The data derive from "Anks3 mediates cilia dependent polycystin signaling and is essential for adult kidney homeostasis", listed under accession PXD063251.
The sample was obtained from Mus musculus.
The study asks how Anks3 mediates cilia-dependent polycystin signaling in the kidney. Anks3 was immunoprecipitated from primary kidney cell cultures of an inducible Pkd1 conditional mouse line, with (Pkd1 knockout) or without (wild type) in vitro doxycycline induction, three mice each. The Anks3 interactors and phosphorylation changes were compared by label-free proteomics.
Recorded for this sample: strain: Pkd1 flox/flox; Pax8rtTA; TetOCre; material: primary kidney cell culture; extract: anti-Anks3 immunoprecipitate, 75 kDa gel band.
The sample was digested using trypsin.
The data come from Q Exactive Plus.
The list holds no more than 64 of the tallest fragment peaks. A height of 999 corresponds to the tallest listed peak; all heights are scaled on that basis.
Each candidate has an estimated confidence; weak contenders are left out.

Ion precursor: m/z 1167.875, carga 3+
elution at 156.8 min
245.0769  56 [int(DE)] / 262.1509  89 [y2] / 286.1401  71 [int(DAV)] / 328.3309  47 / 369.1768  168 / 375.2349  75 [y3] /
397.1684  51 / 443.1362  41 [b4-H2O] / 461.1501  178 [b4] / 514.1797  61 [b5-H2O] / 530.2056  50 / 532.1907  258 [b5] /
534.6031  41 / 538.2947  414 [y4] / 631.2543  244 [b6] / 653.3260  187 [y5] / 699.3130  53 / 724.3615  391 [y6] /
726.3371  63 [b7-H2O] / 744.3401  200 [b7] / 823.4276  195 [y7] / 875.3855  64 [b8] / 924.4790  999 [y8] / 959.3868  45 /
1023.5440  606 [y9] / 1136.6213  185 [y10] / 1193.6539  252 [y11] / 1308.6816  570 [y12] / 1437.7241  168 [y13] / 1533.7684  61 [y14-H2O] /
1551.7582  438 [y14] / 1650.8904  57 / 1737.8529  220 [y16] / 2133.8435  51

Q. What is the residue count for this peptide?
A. 33 residues.

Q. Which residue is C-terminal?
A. It is arginine (R).

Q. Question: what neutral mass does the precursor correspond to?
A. The value is 3500.603 Da, the product of (m/z − 1.00728) and 3.

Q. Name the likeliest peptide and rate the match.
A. TDEDAVLMDGLTESDTASVNEN[Deamidated]GLVTVADYISR, 0.99

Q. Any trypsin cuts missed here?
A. None were missed.

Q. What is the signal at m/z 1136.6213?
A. The identity of the m/z 1136.6213 peak is y10: the last 10 residues (LVTVADYISR), charge 1+.

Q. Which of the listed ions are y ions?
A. y2, y3, y4, y5, y6, y7, y8, y9, y10, y11, y12, y13, y14 and y16.

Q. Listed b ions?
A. b4, b5, b6, b7 and b8.